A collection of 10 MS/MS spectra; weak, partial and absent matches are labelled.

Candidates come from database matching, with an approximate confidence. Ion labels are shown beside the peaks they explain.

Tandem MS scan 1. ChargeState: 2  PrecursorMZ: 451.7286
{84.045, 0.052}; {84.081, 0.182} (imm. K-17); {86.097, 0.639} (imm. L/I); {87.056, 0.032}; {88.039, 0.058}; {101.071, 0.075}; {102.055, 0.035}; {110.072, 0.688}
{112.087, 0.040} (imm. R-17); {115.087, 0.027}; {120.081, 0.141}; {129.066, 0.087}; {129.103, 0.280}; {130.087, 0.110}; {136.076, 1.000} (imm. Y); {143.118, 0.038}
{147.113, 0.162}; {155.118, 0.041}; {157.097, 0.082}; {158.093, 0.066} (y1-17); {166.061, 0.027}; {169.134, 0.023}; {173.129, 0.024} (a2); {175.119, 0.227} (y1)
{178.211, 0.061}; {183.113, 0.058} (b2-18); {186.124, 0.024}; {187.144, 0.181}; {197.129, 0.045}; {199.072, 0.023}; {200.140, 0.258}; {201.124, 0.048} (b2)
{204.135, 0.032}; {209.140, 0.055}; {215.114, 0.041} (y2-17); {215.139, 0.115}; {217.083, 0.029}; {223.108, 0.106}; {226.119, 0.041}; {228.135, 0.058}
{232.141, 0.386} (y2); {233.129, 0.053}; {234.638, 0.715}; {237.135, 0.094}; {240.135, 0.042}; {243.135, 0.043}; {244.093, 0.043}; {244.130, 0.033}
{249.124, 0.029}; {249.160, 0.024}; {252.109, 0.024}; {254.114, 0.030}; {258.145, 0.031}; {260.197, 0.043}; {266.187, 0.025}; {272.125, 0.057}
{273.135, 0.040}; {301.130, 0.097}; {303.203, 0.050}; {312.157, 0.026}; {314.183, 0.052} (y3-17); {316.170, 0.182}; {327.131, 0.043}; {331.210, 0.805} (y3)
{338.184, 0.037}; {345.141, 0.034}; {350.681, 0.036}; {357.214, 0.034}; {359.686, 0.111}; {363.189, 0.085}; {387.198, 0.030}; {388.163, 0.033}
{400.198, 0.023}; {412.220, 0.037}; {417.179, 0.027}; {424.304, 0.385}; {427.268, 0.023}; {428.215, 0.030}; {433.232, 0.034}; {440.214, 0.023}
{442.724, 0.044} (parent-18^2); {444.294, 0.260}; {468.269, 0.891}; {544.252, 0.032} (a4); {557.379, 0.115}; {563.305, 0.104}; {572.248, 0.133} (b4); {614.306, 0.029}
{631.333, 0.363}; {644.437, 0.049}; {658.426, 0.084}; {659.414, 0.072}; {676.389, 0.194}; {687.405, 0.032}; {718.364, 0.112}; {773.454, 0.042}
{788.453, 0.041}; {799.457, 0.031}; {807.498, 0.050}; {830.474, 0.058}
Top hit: SLY(ph)KVGR
Confidence in the match: 80%
Alternatives: S(ph)LYKVGR - 15%
Same sequence; the site is what is uncertain.

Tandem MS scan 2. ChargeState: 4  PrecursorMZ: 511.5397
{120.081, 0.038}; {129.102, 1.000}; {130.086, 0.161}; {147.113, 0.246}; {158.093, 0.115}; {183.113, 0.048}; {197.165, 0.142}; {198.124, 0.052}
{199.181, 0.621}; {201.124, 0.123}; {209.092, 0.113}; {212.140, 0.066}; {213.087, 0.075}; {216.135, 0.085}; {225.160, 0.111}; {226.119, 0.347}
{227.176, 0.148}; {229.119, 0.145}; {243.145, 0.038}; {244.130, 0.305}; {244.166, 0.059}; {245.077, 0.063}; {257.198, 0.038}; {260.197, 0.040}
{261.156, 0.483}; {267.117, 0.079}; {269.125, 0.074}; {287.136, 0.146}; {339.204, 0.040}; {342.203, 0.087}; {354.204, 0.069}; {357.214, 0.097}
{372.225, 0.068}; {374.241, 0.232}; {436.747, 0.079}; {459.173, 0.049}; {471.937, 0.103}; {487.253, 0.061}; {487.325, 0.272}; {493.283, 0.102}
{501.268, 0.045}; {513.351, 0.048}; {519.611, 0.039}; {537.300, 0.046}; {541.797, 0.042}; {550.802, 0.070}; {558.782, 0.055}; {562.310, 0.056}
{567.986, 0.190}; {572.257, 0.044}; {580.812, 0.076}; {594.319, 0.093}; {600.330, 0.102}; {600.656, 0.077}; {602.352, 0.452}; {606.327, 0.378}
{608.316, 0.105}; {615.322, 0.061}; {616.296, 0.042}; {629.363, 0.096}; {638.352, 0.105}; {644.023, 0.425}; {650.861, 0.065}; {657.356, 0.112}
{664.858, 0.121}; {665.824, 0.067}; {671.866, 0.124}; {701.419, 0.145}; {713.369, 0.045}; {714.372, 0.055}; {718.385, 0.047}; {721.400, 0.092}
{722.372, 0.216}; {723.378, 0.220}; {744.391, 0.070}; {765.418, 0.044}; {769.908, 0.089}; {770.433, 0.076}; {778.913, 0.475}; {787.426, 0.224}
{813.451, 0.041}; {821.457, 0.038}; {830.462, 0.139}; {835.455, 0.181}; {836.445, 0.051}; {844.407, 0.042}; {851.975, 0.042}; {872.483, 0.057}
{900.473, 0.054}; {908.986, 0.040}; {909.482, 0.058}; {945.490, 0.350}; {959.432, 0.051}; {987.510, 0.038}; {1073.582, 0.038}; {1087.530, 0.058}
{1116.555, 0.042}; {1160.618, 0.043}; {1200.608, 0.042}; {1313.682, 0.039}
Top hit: unassigned

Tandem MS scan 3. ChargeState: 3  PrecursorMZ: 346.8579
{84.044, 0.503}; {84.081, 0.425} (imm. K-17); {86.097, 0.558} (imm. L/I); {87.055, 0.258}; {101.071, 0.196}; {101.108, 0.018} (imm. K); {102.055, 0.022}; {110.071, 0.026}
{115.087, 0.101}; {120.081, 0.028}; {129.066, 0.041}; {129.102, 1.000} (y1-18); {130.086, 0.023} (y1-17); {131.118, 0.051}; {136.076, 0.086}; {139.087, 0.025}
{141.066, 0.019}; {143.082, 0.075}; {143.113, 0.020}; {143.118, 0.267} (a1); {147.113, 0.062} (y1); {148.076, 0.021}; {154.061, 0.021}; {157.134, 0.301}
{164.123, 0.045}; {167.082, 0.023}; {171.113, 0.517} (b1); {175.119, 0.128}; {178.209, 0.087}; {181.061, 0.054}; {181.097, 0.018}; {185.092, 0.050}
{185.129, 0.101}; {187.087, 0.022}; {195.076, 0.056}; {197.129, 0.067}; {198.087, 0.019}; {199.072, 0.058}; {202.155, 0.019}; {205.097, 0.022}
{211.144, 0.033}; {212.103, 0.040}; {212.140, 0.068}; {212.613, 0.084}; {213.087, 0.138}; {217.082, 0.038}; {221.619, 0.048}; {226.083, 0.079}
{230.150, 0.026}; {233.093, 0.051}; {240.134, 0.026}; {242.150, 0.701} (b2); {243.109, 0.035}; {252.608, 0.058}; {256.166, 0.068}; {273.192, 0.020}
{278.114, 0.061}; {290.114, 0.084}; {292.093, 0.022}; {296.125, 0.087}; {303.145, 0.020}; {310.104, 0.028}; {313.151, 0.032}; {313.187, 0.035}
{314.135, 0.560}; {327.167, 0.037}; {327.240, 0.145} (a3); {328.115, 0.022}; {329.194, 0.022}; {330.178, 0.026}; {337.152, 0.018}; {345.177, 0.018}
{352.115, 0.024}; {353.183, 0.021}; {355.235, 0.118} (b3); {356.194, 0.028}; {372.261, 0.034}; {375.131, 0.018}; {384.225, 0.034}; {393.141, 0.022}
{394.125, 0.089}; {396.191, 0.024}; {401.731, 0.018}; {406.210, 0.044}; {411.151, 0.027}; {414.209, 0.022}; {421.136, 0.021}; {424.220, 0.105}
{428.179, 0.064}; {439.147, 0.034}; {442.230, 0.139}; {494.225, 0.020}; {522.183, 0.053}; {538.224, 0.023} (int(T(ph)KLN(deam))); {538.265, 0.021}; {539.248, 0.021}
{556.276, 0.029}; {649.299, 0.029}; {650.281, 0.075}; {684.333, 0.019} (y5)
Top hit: (ac)-KALT(ph)KLN(deam)K
Confidence in the match: 60%
Alternatives: K(ac)ALT(ph)KLN(deam)K - 25%; something else - 15%
Same sequence; the site is what is uncertain.

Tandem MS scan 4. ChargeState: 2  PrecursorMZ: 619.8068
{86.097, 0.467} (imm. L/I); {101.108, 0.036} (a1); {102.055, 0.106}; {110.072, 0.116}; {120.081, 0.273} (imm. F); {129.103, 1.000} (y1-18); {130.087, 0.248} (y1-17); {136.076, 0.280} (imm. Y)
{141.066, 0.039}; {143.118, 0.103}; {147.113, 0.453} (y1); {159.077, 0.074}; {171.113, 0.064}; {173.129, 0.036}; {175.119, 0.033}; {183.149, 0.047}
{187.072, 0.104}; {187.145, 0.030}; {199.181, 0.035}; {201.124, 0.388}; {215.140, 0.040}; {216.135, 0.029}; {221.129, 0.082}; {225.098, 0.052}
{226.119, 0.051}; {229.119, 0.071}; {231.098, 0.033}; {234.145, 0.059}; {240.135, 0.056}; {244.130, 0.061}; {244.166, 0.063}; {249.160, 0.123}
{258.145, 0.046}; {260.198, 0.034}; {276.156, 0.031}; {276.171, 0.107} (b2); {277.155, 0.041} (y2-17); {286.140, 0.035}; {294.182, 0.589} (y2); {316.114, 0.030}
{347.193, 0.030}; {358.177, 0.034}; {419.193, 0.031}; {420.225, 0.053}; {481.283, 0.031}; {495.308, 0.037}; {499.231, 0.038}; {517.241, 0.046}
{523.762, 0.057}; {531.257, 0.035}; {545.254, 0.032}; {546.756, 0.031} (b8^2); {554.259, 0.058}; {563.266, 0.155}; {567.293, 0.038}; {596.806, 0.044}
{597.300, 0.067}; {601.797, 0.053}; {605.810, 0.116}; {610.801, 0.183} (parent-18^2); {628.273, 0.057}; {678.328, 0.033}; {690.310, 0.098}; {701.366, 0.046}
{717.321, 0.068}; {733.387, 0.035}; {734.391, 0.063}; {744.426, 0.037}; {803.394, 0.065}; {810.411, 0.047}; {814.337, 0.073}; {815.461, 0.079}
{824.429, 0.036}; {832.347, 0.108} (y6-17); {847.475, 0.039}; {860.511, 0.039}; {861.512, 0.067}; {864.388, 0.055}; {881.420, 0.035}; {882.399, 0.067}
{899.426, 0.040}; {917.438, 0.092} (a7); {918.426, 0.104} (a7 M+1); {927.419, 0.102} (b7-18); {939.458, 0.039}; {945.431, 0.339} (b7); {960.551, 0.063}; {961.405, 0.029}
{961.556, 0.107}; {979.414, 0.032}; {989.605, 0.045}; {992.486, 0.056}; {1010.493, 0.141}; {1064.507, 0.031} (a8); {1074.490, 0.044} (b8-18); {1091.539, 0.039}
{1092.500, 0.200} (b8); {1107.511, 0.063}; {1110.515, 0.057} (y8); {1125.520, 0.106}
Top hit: KFNAIY(ph)QFK
Confidence in the match: 98%
Formula: C57H84N13O16P
Calculated mass: 1237.5897 Da
Mass error: +7.6 ppm

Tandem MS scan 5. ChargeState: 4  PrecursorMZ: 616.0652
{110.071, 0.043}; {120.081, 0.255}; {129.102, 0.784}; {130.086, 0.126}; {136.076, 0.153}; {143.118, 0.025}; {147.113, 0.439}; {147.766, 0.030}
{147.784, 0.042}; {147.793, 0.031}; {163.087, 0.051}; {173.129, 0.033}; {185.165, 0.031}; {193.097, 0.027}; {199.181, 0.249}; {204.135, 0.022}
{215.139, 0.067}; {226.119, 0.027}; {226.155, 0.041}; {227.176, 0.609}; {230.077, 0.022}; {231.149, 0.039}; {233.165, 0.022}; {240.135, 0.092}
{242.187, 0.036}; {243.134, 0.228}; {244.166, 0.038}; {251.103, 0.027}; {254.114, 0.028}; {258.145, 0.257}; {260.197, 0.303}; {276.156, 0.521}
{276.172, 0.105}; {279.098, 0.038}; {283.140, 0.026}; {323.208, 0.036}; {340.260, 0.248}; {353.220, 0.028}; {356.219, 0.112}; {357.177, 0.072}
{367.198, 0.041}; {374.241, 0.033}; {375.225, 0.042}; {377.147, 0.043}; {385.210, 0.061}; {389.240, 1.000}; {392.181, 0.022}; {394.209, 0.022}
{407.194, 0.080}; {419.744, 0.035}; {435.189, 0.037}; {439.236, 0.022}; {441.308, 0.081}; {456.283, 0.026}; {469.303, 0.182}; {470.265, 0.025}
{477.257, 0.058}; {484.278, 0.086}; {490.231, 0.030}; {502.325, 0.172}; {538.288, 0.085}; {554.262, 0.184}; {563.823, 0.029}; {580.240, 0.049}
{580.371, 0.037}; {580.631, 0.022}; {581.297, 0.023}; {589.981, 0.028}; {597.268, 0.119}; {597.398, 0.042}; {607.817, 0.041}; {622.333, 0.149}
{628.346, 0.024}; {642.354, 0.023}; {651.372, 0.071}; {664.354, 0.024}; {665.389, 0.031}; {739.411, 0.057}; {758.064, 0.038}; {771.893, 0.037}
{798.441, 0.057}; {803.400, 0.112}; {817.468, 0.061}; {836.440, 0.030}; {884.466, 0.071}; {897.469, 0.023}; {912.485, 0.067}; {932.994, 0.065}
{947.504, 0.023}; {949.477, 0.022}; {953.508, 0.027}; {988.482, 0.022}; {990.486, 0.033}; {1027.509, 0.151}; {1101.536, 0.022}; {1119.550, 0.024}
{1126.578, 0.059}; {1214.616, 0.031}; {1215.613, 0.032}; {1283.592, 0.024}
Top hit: no confident match

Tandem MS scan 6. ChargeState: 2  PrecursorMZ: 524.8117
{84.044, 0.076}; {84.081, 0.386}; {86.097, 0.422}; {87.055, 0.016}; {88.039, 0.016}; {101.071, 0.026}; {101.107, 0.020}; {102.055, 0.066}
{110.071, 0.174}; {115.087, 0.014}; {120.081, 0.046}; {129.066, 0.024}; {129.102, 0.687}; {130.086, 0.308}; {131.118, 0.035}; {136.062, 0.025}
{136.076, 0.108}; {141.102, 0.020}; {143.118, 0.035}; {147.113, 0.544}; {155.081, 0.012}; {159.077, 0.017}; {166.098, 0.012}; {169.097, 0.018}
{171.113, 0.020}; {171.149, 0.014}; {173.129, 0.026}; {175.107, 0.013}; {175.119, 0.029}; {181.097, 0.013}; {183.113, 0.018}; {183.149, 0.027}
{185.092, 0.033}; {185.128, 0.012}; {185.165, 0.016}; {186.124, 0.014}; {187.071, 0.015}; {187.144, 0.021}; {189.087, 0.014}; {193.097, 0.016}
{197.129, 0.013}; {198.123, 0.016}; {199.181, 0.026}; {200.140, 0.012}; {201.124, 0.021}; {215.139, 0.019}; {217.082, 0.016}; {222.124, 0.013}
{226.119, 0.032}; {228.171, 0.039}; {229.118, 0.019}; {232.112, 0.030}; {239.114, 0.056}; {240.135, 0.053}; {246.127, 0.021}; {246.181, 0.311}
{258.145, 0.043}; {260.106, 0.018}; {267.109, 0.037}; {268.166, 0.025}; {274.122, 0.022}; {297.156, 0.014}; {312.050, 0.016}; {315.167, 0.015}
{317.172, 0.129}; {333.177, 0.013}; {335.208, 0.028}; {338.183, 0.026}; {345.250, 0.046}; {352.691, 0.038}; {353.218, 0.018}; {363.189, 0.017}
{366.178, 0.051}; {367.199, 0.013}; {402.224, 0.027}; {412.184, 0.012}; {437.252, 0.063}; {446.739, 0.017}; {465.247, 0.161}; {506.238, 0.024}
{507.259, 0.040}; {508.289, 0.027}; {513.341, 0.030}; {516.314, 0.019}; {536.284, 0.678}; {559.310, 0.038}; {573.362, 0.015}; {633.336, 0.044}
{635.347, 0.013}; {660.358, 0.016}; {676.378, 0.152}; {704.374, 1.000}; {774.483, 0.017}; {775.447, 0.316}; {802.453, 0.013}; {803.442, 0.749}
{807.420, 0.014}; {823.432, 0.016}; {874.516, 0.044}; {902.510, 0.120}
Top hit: unassigned

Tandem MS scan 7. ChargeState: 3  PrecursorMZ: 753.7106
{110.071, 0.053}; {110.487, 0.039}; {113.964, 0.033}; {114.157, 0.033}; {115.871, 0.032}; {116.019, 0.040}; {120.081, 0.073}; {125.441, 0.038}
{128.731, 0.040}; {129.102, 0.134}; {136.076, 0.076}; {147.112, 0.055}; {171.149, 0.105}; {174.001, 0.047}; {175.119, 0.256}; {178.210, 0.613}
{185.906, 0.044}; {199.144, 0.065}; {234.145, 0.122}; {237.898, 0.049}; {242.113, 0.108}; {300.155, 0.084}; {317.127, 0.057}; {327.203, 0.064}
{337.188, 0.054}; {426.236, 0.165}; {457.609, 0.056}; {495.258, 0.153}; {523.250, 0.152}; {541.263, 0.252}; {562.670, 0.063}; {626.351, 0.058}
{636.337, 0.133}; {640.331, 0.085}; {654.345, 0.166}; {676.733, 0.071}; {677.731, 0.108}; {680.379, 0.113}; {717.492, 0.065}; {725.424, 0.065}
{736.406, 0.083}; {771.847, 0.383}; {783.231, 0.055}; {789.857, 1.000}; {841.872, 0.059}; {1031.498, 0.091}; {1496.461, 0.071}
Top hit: unassigned

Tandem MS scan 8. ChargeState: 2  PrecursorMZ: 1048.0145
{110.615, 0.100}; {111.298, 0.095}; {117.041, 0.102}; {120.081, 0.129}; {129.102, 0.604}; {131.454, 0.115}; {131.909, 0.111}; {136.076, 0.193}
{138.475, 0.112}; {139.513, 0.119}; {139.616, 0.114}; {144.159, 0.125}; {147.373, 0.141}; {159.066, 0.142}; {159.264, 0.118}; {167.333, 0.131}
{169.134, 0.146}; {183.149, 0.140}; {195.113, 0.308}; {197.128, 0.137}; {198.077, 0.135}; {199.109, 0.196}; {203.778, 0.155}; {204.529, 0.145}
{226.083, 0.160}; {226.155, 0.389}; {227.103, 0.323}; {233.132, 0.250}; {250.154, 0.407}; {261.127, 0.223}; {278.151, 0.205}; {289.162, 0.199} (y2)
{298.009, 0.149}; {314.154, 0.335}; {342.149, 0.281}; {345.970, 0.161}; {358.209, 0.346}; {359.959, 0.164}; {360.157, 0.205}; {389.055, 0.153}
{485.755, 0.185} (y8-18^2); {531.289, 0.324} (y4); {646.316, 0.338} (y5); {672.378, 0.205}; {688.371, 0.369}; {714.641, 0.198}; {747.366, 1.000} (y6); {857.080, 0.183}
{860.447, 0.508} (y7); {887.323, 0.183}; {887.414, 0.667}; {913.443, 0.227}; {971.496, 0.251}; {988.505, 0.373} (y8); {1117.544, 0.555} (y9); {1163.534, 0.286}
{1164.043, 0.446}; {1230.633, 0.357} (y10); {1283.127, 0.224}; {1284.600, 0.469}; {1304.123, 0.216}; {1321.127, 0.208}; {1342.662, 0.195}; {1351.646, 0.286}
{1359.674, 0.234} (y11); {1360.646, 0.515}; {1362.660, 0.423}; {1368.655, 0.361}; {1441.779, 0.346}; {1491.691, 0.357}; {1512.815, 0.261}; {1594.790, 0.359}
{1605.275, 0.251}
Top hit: RGS(ph)IQIEIEQLTDEINR at M+1
Confidence in the match: 98%
Formula: C84H145N26O34P
Calculated mass: 2093.0154 Da

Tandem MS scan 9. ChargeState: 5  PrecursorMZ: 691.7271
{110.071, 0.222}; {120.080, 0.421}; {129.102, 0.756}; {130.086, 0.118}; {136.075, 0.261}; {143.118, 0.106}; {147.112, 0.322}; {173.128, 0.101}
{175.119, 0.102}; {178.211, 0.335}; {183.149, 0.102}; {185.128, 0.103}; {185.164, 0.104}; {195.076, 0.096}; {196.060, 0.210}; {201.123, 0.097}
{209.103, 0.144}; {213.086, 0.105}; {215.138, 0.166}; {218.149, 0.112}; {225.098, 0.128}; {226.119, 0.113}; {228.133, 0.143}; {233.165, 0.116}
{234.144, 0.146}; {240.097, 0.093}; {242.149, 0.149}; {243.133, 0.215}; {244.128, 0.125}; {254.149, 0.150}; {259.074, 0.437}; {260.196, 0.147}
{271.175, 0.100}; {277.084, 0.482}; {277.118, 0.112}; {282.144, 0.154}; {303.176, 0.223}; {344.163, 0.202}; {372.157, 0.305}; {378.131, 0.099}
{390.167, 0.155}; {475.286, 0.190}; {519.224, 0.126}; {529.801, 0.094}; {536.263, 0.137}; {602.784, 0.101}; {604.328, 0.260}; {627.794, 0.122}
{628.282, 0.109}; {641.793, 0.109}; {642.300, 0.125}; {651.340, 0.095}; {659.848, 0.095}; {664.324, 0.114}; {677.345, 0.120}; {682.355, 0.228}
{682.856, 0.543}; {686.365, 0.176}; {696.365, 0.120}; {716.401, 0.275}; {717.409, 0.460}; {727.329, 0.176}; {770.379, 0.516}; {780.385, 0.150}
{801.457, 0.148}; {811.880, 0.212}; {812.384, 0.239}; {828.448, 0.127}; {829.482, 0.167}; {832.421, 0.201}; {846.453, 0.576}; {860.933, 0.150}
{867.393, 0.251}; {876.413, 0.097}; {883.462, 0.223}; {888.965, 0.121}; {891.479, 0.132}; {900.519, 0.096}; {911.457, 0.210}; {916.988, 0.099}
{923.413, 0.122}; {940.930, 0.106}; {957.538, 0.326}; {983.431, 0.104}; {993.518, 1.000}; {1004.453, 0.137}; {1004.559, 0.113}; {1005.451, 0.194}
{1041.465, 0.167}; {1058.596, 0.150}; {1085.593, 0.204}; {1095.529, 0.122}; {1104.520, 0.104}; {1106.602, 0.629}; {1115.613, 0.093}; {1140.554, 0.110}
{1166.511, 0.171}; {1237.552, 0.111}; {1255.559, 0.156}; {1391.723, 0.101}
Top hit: not identified

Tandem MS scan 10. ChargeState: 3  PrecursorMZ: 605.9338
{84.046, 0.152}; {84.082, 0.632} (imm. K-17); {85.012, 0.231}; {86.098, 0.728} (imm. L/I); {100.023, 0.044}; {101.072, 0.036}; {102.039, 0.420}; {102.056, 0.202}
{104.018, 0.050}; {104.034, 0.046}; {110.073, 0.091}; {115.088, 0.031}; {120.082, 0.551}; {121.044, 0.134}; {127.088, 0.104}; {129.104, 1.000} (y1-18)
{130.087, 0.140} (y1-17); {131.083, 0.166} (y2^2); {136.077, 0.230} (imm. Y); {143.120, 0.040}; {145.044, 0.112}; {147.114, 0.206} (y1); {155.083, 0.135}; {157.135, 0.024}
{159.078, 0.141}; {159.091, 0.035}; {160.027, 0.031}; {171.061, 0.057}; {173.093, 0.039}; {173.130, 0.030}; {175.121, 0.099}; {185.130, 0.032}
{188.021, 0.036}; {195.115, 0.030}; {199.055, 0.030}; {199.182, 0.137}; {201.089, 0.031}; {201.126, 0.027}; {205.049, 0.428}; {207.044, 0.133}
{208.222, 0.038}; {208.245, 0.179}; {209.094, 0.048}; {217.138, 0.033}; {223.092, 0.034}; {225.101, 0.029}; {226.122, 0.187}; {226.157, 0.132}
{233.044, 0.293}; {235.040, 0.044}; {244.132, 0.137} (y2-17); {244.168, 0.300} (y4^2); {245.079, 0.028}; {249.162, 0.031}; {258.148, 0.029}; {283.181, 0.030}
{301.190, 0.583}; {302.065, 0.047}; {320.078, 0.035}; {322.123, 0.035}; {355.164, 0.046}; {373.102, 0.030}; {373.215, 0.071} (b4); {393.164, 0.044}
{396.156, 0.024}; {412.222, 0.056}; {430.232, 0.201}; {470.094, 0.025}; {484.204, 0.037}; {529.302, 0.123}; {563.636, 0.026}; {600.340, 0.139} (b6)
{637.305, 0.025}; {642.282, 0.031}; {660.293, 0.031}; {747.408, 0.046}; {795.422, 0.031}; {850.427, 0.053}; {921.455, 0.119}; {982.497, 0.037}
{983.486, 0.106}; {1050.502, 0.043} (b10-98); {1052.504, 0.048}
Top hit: TSAINISYS(ph)MT(ph)LLNK
Confidence in the match: 55%
Alternatives: TSAINIS(ph)YSMT(ph)LLNK - 15%; TSAINISY(ph)SMT(ph)LLNK - 10%; TSAINISY(ph)S(ph)MTLLNK - 5%
Same sequence; the site is what is uncertain.

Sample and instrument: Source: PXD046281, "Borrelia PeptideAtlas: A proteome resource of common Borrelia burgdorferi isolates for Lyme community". Sample organism: Borreliella burgdorferi. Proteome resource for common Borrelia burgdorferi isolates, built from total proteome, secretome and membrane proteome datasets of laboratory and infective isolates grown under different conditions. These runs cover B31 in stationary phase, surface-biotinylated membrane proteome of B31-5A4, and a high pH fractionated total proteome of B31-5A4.